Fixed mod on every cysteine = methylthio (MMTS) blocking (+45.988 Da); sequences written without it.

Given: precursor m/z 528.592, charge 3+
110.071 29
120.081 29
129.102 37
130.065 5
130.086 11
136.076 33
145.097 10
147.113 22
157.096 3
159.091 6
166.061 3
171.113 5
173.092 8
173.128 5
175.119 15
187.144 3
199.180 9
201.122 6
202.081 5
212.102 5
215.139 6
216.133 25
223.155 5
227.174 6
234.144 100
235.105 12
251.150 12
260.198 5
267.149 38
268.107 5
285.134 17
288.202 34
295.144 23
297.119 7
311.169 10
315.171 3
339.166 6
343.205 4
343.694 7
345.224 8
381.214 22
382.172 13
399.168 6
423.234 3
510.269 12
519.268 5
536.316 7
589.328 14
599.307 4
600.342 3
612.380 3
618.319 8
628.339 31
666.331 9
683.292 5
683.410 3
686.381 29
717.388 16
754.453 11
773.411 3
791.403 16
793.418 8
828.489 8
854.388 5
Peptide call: FHPWDQSPSVDLR (99%)
Explained intensity: 24%
Bond coverage: 7 of 12
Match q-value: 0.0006
Protein match: Protein MSS51, mitochondrial (MSS51, P32335)
Location: 61-73
Protein's organism: Saccharomyces cerevisiae
Observed mass: 1582.754 Da
Matched peaks:
y2: 288.202
Imm-F: 120.081
y6: 686.381
Imm-H: 110.071
b2: 285.134
y1: 175.119
y5: 589.328
y6++: 343.694
Imm-W: 159.091
int. PWD: 399.168
b5: 683.292
y7: 773.411

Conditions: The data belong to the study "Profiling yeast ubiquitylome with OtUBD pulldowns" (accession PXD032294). The sample comes from Saccharomyces cerevisiae. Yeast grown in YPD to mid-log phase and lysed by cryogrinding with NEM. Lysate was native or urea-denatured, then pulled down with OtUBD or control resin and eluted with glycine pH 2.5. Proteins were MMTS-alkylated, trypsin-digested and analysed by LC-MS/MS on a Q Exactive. Recorded for this sample: material: whole cell lysate, affinity pulldown eluate; medium: YPD; time: mid-exponential phase. enzyme=trypsin. Instrument | Q Exactive.